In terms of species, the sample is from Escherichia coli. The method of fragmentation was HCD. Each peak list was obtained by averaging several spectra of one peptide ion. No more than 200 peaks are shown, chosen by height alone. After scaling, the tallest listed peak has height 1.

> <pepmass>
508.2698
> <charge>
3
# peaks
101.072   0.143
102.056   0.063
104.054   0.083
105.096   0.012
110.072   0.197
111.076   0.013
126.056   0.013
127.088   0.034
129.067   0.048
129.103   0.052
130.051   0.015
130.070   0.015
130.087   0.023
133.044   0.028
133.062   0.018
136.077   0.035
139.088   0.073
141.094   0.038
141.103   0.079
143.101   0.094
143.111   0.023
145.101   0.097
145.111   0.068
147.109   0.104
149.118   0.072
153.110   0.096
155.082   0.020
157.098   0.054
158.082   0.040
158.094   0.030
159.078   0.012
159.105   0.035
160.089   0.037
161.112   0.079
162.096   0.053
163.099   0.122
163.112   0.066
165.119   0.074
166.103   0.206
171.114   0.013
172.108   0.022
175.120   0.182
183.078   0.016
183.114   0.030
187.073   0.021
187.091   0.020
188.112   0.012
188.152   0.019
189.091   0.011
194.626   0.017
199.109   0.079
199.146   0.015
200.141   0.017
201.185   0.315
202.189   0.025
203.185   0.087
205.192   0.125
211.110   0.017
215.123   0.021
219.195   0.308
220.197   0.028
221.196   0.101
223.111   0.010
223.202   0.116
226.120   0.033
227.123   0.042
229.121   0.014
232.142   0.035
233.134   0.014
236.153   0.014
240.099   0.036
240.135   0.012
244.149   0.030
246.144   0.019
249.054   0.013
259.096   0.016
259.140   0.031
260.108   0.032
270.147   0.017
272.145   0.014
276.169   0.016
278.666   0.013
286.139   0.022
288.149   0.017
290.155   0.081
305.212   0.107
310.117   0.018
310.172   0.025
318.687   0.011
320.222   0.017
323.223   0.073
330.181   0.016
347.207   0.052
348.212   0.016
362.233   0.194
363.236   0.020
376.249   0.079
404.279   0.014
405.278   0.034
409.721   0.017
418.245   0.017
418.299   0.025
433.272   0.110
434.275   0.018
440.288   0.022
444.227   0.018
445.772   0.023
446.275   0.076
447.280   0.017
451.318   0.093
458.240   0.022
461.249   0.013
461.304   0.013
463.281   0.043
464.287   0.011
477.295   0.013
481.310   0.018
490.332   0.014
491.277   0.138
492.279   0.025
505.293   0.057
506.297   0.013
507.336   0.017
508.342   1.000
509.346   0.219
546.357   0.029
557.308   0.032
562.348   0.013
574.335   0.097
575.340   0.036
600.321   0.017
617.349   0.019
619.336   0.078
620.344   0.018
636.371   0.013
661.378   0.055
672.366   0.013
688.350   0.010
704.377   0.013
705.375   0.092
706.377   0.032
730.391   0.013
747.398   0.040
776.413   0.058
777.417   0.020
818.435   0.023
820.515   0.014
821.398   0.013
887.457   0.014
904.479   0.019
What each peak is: y1 = 175.120, y2 = 276.169, y3 = 347.207, y4 = 446.275, y5 = 574.335, y6 = 705.375, y7 = 776.413, y8 = 904.479, b1 = 362.233, b2 = 491.277, b3 = 619.336, b4 = 747.398, b5 = 818.435, y1-NH3 = 158.094, y2-NH3 = 259.140, y3-NH3 = 330.181, y5-NH3 = 557.308, y5-H2O^2+ = 278.666, y6-NH3 = 688.350, y8-NH3 = 887.457, y8-NH3^2+ = 444.227, a2 = 463.281, imm. Q = 101.072, imm. E = 102.056, imm. M = 104.054, intact tag = 305.212, y3 13C = 348.212, b1 13C = 363.236, y4 13C = 447.280, a2 13C = 464.287, b2 13C = 492.279, y5 13C = 575.340, b3 13C = 620.344, y6 13C = 706.377, y7 13C = 777.417
Candidate: [iTRAQ8plex]-GEQQAMQVATR - very strong, 99%
PTMs: an iTRAQ 8-plex tag on the N-terminus
Calculated mass: 1521.7876 Da
Share of listed intensity explained: 23%
Bond coverage: 10 of 10
Protein match: Probable phosphoglycerate mutase GpmB (gpmB, P0A7A2)
Residues whose order the peaks leave open: none